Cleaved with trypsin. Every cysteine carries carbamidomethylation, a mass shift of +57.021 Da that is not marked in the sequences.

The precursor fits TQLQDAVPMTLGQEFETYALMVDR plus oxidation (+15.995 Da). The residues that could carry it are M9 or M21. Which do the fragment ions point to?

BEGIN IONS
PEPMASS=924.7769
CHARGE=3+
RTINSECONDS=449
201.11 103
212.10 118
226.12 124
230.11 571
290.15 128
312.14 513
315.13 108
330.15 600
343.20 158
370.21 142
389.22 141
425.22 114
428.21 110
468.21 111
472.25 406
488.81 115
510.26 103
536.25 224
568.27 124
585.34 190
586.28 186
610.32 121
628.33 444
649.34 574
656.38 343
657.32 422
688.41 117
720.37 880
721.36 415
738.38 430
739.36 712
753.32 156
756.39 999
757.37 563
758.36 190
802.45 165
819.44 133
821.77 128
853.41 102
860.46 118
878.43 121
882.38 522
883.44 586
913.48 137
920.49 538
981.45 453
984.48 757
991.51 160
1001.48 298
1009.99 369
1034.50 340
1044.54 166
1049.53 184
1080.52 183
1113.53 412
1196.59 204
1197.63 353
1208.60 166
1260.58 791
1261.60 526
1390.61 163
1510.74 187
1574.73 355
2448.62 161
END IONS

Take y6 at 720.37, b9 at 984.48 and y10 at 1260.58: this evidence fits M21 and not M9. The modification lies on M21, hence TQLQDAVPMTLGQEFETYALM(ox)VDR.

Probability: 0.99
Ion assignments: 290.15 -> y2 | 389.22 -> y3 | 536.25 -> y4 | 649.34 -> y5 | 720.37 -> y6 | 883.44 -> y7 | 1113.53 -> y9 | 1260.58 -> y10 | 1574.73 -> y13 | 230.11 -> b2 | 343.20 -> b3 | 586.28 -> b5 | 657.32 -> b6 | 756.39 -> b7 | 984.48 -> b9 | 472.25 -> y4-64 | 585.34 -> y5-64 | 656.38 -> y6-64 | 819.44 -> y7-64 | 920.49 -> y8-64 | 1049.53 -> y9-64 | 212.10 -> b2-18 | 568.27 -> b5-18 | 738.38 -> b7-18 | 739.36 -> b7-17 | 312.14 -> int PMT-18 | 315.13 -> int QDA | 330.15 -> int PMT | 370.21 -> int QLQ | 428.21 -> int LQDA